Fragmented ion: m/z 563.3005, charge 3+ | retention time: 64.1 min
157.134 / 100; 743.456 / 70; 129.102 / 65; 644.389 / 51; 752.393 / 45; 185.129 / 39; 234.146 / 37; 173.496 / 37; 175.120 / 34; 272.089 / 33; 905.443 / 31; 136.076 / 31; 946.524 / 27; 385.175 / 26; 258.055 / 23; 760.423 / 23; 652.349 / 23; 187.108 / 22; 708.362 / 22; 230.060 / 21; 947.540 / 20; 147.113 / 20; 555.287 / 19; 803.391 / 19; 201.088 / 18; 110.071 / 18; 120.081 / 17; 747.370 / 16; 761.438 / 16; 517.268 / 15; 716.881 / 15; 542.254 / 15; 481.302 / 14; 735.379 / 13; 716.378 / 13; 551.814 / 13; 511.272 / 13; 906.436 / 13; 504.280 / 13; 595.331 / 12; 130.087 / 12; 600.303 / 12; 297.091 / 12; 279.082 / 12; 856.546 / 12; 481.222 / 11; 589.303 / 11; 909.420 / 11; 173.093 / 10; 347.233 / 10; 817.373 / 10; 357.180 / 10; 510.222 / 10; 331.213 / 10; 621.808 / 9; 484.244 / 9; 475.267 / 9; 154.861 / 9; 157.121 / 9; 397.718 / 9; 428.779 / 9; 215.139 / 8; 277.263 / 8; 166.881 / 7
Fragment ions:
- 147.113: y(1)
- 234.146: y(2)
- 347.233: y(3)
- 760.423: y(7)
- 946.524: y(8)
- 551.814: y(10)(2+)
- 595.331: y(11)(2+)
- 652.349: y(12)(2+)
- 716.881: y(13)(2+)
- 752.393: y(14)(2+)
- 185.129: b(2)
- 621.808: b(12)(2+)
- 129.102: y(1)-18
- 130.087: y(1)-17
- 215.139: y(4)-17(2+)
- 708.362: y(13)-17(2+)
- 157.134: a(2)
Assignment: ALAENSGVK(+58.01)ANEVISK, 75%
Precursor neutral mass: 1686.880 Da

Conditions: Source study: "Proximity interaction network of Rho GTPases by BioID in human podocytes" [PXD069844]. The specimen is from Homo sapiens. Recorded for this sample: material: immortalized podocytes, streptavidin pulldown; treatment: BioID bait Cdc42; genotype: wild type. The digestion used trypsin. Measurements were performed with Orbitrap Fusion as the instrument.